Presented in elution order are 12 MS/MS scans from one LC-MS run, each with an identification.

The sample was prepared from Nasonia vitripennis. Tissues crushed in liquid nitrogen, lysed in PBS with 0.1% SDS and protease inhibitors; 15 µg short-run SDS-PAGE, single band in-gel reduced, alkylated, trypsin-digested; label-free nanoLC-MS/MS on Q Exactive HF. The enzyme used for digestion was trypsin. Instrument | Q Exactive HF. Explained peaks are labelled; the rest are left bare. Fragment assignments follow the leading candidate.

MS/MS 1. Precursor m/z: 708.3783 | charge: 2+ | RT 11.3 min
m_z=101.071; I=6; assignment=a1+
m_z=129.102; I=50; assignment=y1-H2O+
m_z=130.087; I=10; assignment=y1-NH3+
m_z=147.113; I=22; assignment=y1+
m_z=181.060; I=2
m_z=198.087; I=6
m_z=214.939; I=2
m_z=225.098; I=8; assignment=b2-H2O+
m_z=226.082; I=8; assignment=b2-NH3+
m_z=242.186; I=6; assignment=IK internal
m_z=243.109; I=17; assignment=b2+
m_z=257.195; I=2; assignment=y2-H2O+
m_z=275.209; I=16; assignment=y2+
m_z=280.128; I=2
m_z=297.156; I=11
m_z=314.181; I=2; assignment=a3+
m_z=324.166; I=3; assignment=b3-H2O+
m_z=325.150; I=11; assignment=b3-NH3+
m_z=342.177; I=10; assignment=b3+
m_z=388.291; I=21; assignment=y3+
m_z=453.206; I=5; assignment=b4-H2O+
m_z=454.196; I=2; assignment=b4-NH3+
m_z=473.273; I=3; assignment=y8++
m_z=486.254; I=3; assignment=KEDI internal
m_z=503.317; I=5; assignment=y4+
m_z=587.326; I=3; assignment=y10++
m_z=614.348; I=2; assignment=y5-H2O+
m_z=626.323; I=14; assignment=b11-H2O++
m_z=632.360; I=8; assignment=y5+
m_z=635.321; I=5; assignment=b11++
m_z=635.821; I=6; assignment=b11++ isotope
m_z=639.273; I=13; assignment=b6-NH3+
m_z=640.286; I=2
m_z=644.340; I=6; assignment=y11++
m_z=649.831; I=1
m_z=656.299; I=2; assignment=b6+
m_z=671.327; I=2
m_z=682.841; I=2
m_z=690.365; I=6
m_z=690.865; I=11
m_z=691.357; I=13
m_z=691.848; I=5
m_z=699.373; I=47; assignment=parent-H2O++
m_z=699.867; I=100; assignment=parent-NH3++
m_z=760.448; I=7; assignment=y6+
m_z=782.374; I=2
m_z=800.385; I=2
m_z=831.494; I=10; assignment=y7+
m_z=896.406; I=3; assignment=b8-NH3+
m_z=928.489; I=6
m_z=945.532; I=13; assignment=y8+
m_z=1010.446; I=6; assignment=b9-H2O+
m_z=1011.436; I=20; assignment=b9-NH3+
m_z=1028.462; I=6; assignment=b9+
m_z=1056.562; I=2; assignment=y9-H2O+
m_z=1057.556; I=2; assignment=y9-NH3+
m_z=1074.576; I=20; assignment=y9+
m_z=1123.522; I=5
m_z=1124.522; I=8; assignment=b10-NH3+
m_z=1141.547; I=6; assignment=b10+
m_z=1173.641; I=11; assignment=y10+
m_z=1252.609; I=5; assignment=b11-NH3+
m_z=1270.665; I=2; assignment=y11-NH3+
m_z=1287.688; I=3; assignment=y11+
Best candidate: QNVENAKEDIKK - high
Precursor error: +0.3 ppm
Matched intensity: 87%
From protein: Elongation factor 1-gamma (103316711, A0A7M7H607)

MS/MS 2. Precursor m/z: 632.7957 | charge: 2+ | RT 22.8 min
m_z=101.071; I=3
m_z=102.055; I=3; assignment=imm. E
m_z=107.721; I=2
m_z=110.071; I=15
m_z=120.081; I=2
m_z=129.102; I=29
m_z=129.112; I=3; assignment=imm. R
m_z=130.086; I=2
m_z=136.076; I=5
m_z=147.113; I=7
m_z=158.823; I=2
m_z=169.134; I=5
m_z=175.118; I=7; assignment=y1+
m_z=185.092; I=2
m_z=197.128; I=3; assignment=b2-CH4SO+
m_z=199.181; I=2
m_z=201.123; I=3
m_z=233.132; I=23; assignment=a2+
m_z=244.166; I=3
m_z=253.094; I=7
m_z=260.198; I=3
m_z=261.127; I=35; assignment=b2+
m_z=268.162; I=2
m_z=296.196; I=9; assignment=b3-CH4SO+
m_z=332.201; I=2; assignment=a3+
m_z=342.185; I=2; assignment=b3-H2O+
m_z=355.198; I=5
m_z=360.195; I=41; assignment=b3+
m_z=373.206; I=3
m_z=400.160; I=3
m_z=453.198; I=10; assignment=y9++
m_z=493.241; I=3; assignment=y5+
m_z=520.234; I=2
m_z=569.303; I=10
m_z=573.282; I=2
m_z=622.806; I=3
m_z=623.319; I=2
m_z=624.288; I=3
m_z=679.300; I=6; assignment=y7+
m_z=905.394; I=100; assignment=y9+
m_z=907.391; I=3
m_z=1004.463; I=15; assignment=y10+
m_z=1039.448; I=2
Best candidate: M[Oxidation]IVPEGESSGSR - fairly high
Precursor error: +0.3 ppm
Matched intensity: 66%
From protein: 5'-3' exoribonuclease (A0A7M7QJ59)

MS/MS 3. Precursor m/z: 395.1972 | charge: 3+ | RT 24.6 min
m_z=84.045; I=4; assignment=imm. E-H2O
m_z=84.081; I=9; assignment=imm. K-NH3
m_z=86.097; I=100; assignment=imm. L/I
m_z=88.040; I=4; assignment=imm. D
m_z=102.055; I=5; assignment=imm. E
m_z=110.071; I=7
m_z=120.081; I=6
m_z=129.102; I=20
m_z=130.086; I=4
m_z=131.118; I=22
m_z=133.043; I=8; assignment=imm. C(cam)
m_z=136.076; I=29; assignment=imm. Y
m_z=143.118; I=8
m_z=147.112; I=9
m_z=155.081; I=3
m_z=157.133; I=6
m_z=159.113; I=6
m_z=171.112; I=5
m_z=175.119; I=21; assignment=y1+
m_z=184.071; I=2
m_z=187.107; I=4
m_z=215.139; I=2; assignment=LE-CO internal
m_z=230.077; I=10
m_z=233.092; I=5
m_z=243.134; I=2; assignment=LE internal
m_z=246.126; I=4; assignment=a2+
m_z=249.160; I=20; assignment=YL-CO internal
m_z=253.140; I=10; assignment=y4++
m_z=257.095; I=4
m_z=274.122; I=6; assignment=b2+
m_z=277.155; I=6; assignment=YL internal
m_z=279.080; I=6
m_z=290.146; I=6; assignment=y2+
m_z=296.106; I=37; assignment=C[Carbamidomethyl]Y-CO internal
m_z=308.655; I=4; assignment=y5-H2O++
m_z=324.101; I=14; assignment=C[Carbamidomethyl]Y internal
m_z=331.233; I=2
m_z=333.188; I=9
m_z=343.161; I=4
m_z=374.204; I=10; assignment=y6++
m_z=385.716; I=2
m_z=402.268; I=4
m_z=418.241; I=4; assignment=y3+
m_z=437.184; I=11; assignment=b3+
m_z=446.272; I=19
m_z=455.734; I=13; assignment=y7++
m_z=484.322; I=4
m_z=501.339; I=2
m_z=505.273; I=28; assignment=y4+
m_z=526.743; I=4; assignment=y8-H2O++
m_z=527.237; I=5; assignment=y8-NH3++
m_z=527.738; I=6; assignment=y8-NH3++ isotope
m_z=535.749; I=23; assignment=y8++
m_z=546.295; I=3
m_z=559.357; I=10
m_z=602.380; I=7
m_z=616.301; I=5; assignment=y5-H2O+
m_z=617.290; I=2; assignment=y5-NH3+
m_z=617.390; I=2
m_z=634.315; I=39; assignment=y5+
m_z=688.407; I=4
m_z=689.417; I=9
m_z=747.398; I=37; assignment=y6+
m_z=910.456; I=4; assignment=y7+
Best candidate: LC[Carbamidomethyl]YLESKDR - high
Precursor error: -0.5 ppm
Matched intensity: 70%
From protein: PurE domain-containing protein (100122105, A0A7M7G957)

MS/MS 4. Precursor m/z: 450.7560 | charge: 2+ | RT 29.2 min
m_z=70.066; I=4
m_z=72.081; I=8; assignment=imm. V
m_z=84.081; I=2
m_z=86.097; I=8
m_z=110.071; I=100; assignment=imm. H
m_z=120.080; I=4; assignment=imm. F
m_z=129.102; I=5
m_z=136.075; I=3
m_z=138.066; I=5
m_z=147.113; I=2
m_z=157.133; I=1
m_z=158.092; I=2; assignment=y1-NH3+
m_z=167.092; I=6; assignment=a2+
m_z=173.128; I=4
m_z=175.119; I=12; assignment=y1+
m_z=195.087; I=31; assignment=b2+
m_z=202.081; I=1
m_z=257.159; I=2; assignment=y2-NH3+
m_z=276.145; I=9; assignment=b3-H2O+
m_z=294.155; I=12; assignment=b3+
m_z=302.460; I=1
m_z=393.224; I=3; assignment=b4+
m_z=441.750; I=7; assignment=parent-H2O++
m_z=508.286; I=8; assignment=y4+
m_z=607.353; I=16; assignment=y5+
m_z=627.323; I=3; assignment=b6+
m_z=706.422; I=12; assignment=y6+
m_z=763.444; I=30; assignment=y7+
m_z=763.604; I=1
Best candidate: HGVVSFVR - high
Precursor error: -0.3 ppm
Matched intensity: 88%
From protein: Uncharacterized protein (A0A7M7H3I1)

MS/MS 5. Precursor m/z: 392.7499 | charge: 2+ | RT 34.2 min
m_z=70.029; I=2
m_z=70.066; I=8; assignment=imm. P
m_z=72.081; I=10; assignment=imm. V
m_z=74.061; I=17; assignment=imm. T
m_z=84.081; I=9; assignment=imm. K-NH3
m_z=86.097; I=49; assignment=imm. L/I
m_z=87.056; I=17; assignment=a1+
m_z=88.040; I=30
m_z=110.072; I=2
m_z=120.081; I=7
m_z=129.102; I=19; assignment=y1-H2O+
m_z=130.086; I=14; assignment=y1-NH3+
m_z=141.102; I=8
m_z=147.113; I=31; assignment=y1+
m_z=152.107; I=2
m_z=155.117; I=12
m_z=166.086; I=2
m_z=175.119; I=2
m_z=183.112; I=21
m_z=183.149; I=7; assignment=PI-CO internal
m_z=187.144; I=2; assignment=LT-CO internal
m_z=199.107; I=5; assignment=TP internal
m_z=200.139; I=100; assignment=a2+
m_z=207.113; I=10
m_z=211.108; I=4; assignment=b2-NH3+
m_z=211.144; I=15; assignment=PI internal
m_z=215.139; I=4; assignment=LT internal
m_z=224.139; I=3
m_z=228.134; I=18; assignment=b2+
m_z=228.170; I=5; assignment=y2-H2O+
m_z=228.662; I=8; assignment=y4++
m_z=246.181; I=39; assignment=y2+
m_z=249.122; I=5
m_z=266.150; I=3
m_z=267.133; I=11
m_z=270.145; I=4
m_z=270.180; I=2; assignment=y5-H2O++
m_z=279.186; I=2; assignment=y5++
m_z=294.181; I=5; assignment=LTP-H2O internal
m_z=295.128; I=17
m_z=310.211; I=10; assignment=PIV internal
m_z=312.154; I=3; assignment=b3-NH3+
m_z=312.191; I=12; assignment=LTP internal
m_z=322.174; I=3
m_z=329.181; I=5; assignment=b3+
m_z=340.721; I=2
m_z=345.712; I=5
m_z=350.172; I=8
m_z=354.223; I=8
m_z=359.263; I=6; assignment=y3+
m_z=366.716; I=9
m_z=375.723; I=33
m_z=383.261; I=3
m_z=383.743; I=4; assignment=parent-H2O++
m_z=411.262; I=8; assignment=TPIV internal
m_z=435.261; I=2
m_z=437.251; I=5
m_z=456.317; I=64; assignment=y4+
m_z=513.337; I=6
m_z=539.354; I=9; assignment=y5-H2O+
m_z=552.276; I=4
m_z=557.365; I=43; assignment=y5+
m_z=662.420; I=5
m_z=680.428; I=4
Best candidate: NLTPIVK - high
Precursor error: -0.2 ppm
Matched intensity: 70%
From protein: Rab proteins geranylgeranyltransferase component A (100116455, A0A7M7G2A1)

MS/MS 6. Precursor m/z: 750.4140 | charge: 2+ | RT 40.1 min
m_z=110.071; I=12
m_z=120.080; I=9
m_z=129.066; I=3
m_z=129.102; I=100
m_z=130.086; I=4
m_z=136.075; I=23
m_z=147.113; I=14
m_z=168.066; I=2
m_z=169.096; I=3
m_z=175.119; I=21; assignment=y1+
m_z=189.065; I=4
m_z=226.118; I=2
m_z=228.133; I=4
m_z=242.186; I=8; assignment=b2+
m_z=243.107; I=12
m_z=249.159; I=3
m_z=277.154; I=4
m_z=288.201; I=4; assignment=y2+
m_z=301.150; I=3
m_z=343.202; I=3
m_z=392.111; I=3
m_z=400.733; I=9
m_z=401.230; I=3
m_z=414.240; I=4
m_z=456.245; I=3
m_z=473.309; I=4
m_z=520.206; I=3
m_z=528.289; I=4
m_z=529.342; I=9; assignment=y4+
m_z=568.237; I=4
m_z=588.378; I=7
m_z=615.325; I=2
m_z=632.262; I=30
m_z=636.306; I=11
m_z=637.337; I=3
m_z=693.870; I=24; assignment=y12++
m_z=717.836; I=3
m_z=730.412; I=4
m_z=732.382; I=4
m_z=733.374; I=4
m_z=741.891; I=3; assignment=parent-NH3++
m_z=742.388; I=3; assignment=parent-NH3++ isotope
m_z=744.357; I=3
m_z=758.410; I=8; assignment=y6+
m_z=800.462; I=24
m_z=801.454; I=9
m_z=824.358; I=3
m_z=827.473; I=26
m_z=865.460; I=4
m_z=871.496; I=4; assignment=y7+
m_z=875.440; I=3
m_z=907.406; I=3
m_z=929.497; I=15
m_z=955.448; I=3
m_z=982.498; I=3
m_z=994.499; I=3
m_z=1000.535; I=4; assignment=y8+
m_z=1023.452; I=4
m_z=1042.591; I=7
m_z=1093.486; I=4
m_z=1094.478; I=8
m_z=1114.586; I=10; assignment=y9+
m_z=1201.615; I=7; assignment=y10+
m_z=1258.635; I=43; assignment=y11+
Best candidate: LKGSNELNDQLLR - high
Precursor error: +2.1 ppm
Matched intensity: 26%
From protein: Aromatic-L-amino-acid decarboxylase (100119990, A0A7M7G4B6)

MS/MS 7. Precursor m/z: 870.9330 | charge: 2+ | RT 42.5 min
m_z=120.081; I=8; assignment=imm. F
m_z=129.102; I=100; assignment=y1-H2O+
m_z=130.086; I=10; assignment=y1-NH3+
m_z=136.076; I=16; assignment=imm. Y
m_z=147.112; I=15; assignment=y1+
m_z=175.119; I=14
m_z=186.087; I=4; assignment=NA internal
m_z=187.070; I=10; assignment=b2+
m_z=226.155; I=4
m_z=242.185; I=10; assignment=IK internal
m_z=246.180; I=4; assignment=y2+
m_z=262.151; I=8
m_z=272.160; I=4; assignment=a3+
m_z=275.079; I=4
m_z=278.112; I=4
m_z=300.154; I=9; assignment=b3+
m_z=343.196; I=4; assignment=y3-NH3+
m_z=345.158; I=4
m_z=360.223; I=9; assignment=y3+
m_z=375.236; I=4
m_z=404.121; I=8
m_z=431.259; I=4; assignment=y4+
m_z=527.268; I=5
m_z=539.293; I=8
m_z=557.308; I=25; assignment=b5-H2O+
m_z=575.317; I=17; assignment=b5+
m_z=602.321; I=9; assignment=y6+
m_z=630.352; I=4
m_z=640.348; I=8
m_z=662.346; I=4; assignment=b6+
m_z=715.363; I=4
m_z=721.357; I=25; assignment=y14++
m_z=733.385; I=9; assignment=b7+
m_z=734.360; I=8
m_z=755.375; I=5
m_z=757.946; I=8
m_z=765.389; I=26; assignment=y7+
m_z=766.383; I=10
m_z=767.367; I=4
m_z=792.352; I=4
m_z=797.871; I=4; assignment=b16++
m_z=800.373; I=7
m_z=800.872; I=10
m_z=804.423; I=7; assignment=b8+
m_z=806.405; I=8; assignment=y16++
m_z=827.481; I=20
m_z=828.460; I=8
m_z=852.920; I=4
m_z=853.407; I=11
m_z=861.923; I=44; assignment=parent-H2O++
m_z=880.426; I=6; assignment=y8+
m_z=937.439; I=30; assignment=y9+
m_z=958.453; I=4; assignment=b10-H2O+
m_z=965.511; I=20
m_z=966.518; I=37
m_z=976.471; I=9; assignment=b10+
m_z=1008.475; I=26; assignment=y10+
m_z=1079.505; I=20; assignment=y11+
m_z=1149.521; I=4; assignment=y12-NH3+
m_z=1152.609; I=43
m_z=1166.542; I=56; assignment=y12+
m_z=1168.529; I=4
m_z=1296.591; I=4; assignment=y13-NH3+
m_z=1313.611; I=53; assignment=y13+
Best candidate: EGIKFSAAGDYGNANVK - high
Precursor error: +2.1 ppm
Matched intensity: 68%
From protein: DNA sliding clamp PCNA (100121590, A0A7M7G5P3)

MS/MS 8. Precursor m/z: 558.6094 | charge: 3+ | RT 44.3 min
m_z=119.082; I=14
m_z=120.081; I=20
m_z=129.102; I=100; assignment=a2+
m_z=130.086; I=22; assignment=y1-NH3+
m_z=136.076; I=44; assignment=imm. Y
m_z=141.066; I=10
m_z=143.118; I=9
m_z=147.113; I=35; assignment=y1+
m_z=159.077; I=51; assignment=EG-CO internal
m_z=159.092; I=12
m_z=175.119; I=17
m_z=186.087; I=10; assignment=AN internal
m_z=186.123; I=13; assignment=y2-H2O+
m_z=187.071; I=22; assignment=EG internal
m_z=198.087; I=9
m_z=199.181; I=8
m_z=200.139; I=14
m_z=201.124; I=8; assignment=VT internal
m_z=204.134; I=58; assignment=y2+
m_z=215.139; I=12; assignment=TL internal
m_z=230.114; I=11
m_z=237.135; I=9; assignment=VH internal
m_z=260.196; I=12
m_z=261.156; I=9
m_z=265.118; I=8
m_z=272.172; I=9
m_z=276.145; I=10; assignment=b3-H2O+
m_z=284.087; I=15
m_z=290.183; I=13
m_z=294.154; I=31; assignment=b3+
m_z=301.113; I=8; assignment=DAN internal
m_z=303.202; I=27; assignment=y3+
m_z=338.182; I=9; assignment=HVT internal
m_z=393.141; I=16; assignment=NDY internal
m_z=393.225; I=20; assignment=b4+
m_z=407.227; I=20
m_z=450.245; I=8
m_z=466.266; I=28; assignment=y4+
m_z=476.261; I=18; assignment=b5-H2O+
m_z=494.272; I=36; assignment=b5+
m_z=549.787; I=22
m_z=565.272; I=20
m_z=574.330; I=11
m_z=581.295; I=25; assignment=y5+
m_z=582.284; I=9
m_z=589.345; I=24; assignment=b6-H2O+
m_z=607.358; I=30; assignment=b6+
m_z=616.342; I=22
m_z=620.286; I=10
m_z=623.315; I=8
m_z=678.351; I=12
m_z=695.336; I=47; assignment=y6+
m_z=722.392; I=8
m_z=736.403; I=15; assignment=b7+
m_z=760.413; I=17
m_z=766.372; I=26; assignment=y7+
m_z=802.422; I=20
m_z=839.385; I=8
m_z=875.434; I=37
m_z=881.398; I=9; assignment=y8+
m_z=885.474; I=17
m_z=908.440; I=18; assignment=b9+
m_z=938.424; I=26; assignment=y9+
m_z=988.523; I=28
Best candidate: GVHVTLEGDANDYVGK - high
Precursor error: +0.4 ppm
Matched intensity: 63%
Looks chimeric with: KLDWLQGTR (2+, m/z 558.81): y1+ 175.12, y5+ 574.33, y6+ 760.41, y7+ 875.43, y8+ 988.52

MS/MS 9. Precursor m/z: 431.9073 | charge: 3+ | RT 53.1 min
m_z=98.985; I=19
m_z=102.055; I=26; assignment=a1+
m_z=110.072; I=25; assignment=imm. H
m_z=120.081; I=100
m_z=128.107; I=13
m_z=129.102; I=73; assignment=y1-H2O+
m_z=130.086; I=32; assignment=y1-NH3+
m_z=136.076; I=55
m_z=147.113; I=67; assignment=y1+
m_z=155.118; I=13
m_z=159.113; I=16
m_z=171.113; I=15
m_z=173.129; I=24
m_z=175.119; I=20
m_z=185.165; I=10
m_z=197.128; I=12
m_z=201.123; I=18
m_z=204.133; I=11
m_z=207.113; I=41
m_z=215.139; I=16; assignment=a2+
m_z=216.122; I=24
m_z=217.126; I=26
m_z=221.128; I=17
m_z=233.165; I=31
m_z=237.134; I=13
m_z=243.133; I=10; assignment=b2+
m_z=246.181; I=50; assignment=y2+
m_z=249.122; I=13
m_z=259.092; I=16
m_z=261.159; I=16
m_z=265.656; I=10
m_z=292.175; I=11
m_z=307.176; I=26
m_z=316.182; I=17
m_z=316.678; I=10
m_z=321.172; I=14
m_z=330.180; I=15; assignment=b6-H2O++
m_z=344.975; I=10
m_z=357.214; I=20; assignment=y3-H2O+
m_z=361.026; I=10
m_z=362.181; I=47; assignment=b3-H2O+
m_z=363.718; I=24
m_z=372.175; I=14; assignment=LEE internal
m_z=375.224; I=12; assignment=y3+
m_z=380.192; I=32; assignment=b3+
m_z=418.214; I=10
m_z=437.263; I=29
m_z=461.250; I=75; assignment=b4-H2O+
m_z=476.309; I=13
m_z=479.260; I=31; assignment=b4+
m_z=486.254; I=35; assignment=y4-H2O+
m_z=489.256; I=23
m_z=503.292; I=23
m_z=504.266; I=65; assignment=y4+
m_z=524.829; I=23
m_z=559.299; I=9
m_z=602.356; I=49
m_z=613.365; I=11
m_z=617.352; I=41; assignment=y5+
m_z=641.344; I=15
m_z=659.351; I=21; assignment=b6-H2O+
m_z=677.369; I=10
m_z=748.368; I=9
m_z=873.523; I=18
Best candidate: ELHVPTLEEVK - high
Precursor error: +1.9 ppm
Matched intensity: 44%
From protein: Peptidase S1 domain-containing protein (A0A7M7HGU3)

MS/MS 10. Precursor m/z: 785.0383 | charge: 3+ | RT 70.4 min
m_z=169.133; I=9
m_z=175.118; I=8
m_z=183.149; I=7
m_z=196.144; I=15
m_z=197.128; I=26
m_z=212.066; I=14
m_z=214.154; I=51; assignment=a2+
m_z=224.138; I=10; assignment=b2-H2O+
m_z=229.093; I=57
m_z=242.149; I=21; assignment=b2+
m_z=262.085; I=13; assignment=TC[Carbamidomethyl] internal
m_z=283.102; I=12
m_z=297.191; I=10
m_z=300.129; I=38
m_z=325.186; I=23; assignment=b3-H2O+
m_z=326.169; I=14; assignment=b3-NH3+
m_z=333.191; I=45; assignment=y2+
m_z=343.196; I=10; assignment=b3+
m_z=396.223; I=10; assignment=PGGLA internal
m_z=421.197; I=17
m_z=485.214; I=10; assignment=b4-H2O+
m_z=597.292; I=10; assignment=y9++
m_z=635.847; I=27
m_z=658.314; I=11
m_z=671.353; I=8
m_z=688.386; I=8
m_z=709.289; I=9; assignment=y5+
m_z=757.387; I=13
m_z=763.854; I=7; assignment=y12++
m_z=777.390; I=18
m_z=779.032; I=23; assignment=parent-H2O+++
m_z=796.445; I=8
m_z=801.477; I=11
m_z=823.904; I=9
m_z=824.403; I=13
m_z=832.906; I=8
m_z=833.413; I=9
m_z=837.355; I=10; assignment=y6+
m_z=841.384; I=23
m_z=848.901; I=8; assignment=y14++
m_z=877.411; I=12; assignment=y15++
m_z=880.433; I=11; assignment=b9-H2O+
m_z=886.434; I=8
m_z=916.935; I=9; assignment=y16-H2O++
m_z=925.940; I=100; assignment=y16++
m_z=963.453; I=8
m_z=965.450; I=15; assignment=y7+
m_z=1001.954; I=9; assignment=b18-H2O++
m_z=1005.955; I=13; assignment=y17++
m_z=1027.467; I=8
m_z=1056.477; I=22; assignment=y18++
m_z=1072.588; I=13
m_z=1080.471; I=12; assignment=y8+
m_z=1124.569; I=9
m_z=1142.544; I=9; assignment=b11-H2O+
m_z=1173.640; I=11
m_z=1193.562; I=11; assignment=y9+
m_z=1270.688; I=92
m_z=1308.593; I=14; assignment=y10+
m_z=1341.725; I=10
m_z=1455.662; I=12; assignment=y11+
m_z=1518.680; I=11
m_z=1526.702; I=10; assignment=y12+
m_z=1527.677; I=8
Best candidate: QITC[Carbamidomethyl]PGGLAFDLDKQTC[Carbamidomethyl]DWK - high
Precursor error: +2.2 ppm
Matched intensity: 49%
From protein: Chitin-binding type-2 domain-containing protein (100122740, A0A7M7LJH6)

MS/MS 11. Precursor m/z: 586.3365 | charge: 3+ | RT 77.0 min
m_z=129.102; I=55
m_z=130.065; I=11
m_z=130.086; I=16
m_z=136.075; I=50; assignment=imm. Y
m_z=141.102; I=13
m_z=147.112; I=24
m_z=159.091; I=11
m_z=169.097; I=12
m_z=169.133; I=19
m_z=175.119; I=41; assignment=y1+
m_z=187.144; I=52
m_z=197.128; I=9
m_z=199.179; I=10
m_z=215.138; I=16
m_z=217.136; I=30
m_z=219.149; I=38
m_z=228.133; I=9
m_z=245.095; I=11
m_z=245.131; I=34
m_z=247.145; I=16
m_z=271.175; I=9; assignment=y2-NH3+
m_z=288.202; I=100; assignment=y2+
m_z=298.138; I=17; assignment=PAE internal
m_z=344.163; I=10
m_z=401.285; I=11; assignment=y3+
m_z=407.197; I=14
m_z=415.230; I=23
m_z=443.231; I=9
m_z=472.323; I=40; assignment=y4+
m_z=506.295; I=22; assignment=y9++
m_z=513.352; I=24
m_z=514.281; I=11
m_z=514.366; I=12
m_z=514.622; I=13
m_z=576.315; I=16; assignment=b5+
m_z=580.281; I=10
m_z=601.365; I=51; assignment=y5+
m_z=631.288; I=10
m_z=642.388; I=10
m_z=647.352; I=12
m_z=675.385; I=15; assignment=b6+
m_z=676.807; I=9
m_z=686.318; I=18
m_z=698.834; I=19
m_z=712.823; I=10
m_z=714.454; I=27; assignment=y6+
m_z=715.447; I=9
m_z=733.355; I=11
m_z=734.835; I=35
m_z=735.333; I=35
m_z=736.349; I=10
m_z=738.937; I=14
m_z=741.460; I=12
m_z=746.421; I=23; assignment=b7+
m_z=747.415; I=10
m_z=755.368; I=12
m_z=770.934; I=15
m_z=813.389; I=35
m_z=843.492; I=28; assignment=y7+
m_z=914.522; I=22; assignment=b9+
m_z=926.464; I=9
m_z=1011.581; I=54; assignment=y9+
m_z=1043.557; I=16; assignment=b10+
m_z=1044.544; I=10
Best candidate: VKGYQVAPAELEALLR - high
Precursor error: -0.4 ppm
Matched intensity: 40%
From protein: Luciferin 4-monooxygenase (A0A7M7IRQ6)

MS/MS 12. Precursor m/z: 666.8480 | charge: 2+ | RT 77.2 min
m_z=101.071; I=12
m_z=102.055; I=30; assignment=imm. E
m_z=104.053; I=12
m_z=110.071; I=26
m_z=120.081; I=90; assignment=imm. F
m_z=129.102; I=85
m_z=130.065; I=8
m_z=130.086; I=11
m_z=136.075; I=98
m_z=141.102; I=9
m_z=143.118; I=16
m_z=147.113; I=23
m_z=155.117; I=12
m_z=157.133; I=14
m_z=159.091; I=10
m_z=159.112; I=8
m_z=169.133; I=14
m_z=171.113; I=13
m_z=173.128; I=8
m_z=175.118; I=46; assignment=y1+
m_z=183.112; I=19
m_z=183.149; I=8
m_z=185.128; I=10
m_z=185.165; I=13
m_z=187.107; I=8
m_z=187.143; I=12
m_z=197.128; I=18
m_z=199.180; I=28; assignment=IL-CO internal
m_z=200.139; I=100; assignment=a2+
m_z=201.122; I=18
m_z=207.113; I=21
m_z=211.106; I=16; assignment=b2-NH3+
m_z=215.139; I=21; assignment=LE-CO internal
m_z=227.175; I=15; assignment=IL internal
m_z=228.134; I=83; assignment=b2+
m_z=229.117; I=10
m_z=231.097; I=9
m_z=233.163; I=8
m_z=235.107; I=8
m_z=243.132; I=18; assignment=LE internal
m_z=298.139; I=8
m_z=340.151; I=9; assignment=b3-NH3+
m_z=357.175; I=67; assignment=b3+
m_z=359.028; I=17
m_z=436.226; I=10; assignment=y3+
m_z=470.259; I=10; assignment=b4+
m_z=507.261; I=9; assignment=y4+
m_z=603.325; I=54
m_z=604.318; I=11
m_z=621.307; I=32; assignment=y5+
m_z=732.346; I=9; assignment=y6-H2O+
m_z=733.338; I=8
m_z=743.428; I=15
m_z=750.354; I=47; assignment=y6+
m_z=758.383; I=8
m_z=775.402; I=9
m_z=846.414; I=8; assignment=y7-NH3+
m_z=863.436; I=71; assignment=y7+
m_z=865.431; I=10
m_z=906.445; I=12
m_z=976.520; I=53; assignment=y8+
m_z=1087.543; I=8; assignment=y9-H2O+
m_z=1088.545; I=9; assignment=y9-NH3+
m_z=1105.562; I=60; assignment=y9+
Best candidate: NLEILENAFNR - high
Precursor error: -1.4 ppm
Matched intensity: 55%
From protein: RRM domain-containing protein (A0A7M7G434)